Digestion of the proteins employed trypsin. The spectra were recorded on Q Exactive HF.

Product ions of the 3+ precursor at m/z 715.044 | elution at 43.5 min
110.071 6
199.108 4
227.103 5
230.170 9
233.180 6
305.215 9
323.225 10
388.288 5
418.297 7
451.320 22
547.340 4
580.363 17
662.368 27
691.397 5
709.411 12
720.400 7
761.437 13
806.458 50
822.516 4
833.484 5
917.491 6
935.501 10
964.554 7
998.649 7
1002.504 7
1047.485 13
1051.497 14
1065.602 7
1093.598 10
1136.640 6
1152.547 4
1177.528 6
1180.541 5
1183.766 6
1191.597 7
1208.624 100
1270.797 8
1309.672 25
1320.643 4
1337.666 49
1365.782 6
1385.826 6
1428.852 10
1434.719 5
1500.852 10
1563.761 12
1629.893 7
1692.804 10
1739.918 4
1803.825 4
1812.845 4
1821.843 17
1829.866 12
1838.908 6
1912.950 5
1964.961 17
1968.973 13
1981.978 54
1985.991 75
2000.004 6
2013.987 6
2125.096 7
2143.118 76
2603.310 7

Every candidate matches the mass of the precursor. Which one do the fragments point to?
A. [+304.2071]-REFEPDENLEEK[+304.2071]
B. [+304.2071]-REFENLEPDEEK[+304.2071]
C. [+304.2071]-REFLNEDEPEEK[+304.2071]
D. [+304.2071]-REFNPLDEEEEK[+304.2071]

C. The b and y ion matches total 6 for A, 7 for B, 12 for C and 6 for D.

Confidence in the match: 0.99
Annotation: {"451.320": "y(1)", "580.363": "y(2)", "709.411": "y(3)", "806.458": "y(4)", "935.501": "y(5)", "964.554": "b(5)", "1093.598": "b(6)", "1208.624": "b(7)", "1337.666": "b(8)", "1434.719": "b(9)", "1563.761": "b(10)", "1692.804": "b(11)", "691.397": "y(3)-H2O", "917.491": "y(5)-H2O", "720.400": "b(3)-NH3", "833.484": "b(4)-NH3", "1191.597": "b(7)-NH3", "1320.643": "b(8)-NH3", "1065.602": "a(6)", "1309.672": "a(8)", "2143.118": "prec", "305.215": "cleaved tag"}